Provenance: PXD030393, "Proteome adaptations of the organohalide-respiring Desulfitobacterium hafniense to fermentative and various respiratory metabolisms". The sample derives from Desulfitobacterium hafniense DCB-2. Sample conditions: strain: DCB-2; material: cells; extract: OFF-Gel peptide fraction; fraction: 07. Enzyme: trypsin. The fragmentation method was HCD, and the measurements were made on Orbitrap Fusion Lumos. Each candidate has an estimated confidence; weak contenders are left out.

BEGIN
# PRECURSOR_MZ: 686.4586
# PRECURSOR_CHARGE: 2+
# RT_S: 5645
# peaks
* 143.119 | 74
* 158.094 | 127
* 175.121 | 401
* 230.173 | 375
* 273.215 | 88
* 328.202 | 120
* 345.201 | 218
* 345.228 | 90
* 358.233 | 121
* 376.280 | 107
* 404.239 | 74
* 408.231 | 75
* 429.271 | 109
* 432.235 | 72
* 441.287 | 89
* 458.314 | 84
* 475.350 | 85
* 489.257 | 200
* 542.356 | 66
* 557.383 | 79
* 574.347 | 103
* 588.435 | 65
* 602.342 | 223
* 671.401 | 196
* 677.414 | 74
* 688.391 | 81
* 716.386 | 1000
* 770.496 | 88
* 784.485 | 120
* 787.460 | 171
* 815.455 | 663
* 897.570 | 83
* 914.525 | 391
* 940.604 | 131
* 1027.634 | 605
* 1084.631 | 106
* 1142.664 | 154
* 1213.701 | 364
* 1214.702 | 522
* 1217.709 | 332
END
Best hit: (+229.16)-QALEIIVK(+229.16)
Conf.: high, 90%
PTMs: a TMT 6/10/11-plex tag on the N-terminus and a TMT 6/10/11-plex tag on K8; Elemental formula: C58[13C]8H116N12[15N]2O16; Precursor mass error: +9.0 ppm; Matched intensity: 16%; Backbone bonds with an ion: 7 of 7; Protein match: Methyl-accepting chemotaxis sensory transducer (Dhaf_4075, B8FT68); Location: 338-345; Taxon: Desulfitobacterium hafniense
Matched peaks: y1 (376.280), y2 (475.350), y3 (588.435), b1 (358.233), b2 (429.271), b3 (542.356), b4 (671.401), b5 (784.485), b6 (897.570), cleaved tag (230.173)
Likely also present: (+229.16)-DSGLNVVIGLR, charge 2, m/z 686.42; its peaks: y1 (175.121), y3 (345.228), b2 (432.235), y4 (458.314), b3 (489.257), y5 (557.383), b4 (602.342), b5 (716.386), y7 (770.496), b6 (815.455), b7 (914.525), y9 (940.604), y10 (1027.634), b9 (1084.631)